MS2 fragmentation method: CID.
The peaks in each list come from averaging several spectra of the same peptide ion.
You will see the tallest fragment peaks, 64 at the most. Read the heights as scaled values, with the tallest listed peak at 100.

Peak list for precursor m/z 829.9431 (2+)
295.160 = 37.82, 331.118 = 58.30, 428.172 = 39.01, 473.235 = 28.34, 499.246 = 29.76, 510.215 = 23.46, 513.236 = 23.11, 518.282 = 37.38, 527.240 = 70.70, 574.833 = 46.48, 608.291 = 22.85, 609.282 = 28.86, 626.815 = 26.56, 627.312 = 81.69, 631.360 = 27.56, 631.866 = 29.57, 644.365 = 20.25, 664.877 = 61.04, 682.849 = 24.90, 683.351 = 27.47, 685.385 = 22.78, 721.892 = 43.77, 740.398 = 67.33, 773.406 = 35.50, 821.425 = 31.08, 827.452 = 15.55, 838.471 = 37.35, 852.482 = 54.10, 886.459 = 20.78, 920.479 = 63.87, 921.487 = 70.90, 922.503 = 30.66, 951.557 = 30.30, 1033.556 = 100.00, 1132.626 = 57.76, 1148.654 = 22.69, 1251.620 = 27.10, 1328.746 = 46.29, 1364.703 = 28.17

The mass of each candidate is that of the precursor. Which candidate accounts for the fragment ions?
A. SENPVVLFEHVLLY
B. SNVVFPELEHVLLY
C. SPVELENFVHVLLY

Select A (SENPVVLFEHVLLY).

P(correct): 99%
Peak identities:
1033.56	y8
921.49	y7 iso1
527.24	b5
920.48	y7
664.88	y11++
331.12	b3
1132.63	y9
1328.75	y11
721.89	y12++
428.17	b4
295.16	y2
773.41	y6
821.43	prec-NH3++
922.50	y7 iso2
499.25	a5
609.28	b6-NH3
1364.70	b12
683.35	b12++ iso1
1251.62	b11
682.85	b12++
510.22	b5-NH3
513.24	int. FEHV
608.29	b6-H2O
685.39	int. PVVLFE
886.46	b8
644.37	y5